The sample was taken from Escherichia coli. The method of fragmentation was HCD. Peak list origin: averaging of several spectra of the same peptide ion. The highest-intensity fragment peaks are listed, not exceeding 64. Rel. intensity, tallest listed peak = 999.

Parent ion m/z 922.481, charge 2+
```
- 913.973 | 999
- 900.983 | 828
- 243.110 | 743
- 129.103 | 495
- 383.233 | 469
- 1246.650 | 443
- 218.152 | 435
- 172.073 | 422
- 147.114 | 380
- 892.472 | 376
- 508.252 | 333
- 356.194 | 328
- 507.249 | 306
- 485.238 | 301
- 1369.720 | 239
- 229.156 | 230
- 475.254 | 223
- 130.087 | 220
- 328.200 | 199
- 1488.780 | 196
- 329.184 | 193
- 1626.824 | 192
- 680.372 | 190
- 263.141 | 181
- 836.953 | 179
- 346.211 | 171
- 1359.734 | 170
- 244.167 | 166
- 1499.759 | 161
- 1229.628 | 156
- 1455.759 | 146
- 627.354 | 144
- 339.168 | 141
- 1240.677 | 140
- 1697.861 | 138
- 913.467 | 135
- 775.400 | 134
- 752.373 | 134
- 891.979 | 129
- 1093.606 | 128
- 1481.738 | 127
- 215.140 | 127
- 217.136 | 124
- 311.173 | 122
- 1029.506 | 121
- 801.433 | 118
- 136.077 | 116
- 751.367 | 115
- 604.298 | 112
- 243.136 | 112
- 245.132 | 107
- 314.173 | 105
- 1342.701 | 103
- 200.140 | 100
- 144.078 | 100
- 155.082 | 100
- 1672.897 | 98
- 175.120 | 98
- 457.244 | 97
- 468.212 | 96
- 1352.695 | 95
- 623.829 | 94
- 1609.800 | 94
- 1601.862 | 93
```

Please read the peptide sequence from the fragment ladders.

The precursor, m/z 922.481 with charge state 2+, has neutral mass 1842.947 Da.

Take water plus a proton (19.018) as the start and read the y series from the C-terminus:
y1 147.114: +128.096 = K
y2 218.152: +71.038 = A
y3 346.211: +128.059 = Q
y4 475.254: +129.043 = E
y5 604.298: +129.044 = E
y6 751.367: +147.069 = F
y(n) 1246.650: +495.283 = a gap, not read here
y(n) 1359.734: +113.084 = L/I
y(n) 1488.780: +129.046 = E
y(n) 1601.862: +113.082 = L/I
y(n) 1672.897: +71.035 = A
What remains between the final y ion and the whole peptide (MH+)? 171.06 = a gap that could be G + N

b ions: N-terminus first, starting mass one proton (1.007):
b(n) 172.073: +171.066 = a gap that could be G + N
b(n) 243.110: +71.037 = A
b(n) 356.194: +113.084 = L/I
b(n) 485.238: +129.044 = E
b(n) 1093.606: +608.368 = a gap, not read here
b(n) 1240.677: +147.071 = F
b(n) 1369.720: +129.043 = E
b(n) 1626.824: +257.104 = a gap that could be A + W, or E + Q
b(n) 1697.861: +71.037 = A
Step from the last b ion to MH+ less water: 128.08 = K

Together the steps give <171.066>ALEL<495.283>FEEQAK, with each open stretch written as its mass. Each L may be isoleucine.

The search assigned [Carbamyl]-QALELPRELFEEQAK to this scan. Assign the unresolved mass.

171.066: [Carbamyl]-Q, 171.064 by calculation
495.283: PREL, 495.281 by calculation
The whole peptide comes to 1842.948 Da, against 1842.947 measured.

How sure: 0.99
What each peak is:
mz,ion
147.11,y1
218.15,y2
346.21,y3
475.25,y4
604.30,y5
751.37,y6
1246.65,y10
623.83,y10++
1359.73,y11
680.37,y11++
1488.78,y12
1601.86,y13
801.43,y13++
1672.90,y14
836.95,y14++
172.07,b1
243.11,b2
356.19,b3
485.24,b4
1093.61,b9
1240.68,b10
1369.72,b11
1626.82,b13
1697.86,b14
129.10,y1-H2O
130.09,y1-NH3
200.14,y2-H2O
329.18,y3-NH3
457.24,y4-H2O
1229.63,y10-NH3
1342.70,y11-NH3
339.17,b3-NH3
468.21,b4-NH3
1352.70,b11-NH3
1481.74,b12-NH3
1609.80,b13-NH3
144.08,a1
328.20,a3
913.97,precursor-NH3++
215.14,int. LE-CO
243.14,int. LE
314.17,int. ALE